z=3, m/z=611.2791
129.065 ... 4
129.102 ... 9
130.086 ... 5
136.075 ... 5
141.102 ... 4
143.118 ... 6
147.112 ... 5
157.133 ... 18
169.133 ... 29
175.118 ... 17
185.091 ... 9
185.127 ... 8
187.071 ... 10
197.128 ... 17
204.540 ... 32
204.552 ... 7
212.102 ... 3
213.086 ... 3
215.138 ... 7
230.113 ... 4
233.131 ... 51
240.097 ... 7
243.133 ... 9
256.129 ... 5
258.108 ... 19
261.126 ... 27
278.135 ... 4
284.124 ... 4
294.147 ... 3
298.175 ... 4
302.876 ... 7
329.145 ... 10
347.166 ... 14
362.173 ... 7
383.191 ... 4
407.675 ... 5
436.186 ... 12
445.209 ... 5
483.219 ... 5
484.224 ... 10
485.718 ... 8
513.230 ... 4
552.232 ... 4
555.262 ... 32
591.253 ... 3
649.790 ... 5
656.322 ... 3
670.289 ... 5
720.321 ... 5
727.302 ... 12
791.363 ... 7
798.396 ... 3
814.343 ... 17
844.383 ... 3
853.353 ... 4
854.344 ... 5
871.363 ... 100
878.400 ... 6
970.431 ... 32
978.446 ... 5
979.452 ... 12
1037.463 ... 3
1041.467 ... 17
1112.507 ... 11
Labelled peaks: 871.363: y9, 233.131: a2, 555.262: y5, 970.431: y10, 261.126: b2, 258.108: int AGQ[Deamidated], 1041.467: y11, 175.118: y1, 814.343: y8, 197.128: b2-CH4SO, 347.166: y3, 436.186: y9 2+, 1112.507: y12, 484.224: y4, 187.071: int GQ[Deamidated], 329.145: int AGQ[Deamidated]A, 485.718: y10 2+, 215.138: int LT, 362.173: b3, 791.363: b8, 670.289: y6, 407.675: y8 2+, 649.790: y14 2+, 445.209: b4-H2O, 854.344: y9-NH3, 720.321: b7, 298.175: b3-CH4SO, 278.135: y5 2+, 853.353: y9-H2O, 129.065: int AG, 230.113: int TAG, 798.396: b9-CH4SO, 656.322: b7-CH4SO, 212.102: int TAG-H2O, 844.383: b9-H2O
Matches:
* M[Oxidation]LTTAGQ[Deamidated]AAVGSGDAHGDR	0.95
Mods: oxidation on M1 and deamidation on Q7
Mass error: -0.6 ppm
Matched intensity: 68%
Bond coverage: 13 of 18
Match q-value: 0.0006
Taxon: Mus musculus
Neutral mass: 1830.815 Da
Residues the ladder does not order: M1-L2, T4-A5, G6-Q7, S12-G13, G17-D18

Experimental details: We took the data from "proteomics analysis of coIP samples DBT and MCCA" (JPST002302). Sample: Mus musculus. Experimental condition: genotype: wild type; treatment: anti-MCCA antibody pull-down. Proteolysis was carried out with trypsin. Instrument used: Q Exactive. Fragmentation used: HCD.